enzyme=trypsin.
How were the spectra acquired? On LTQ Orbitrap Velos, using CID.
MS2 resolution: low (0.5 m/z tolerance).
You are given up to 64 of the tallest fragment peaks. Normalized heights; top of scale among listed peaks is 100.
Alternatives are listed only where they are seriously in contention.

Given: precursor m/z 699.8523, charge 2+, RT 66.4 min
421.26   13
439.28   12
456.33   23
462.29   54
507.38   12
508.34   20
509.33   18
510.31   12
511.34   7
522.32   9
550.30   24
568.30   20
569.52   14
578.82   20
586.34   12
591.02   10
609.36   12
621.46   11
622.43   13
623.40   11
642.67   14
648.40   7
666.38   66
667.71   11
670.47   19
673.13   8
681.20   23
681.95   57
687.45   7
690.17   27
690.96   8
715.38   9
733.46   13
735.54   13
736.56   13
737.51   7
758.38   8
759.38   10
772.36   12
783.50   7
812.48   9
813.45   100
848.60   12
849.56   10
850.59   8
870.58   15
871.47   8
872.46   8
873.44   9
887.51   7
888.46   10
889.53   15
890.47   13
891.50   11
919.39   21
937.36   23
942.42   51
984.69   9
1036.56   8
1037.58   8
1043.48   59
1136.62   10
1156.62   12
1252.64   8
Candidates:
1) ELLTEFGM(+15.99)PFAK (confidence 0.99)
Formula: C65H99N13O19S
Monoisotopic mass: 1397.6901 Da
Intensity explained: 46%
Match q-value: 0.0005
Observed mass: 1397.690 Da
Interpreted peaks: 439.28 b4-18 | 462.29 y4 | 522.32 y9(2+) | 568.30 b5-18 | 578.82 y10(2+) | 586.34 b5 | 609.36 y5 | 648.40 y6-18 | 666.38 y6 | 715.38 b6-18 | 733.46 b6 | 772.36 b7-18 | 813.45 y7 | 919.39 b8-18 | 937.36 b8 | 942.42 y8 | 1043.48 y9 | 1156.62 y10